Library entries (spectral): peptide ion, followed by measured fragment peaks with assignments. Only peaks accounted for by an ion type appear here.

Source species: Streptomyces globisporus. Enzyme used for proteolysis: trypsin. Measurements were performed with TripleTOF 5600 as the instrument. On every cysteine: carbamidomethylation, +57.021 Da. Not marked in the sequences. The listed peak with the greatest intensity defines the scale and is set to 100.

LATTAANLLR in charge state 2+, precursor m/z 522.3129
74.061 [2] Imm-T
86.098 [42] Imm-L/I
157.132 [20] a2
175.117 [16] y1
185.092 [8] int. TT-H2O
185.128 [35] b2
203.104 [8] int. TT
268.170 [4] b3-H2O
288.208 [5] y2
299.172 [3] int. ANL
369.212 [10] b4-H2O
379.732 [3] y7 2+
401.287 [5] y3
421.250 [17] y8-H2O 2+
430.255 [15] y8 2+
440.253 [5] b5-H2O
456.765 [13] y9-H2O 2+
458.257 [3] b5
513.308 [46] prec-H2O 2+
515.331 [17] y4
586.365 [58] y5
640.381 [2] y6-NH3
657.402 [80] y6
740.446 [3] y7-H2O
758.447 [71] y7
841.480 [3] y8-H2O
859.492 [100] y8
869.514 [2] b9
912.529 [5] y9-H2O
930.531 [29] y9
Confidence: very strong

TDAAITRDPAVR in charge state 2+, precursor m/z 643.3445
86.098 [4] Imm-L/I
112.086 [2] Imm-R-NH3
158.092 [2] y1-NH3
175.118 [19] y1
189.088 [2] a2
217.086 [7] b2
257.162 [3] y2-NH3
268.168 [2] int. PAV
288.122 [10] b3
359.153 [6] b4
425.254 [7] y4-NH3
442.276 [100] y4
535.312 [29] y10 2+
696.368 [2] y6-NH3
729.390 [3] b7
796.439 [1] y7-H2O
797.424 [6] y7-NH3
844.423 [61] b8
910.519 [3] y8-NH3
981.543 [2] y9-NH3
1012.495 [2] b10
1083.586 [3] a11
1111.583 [3] b11
Confidence: very strong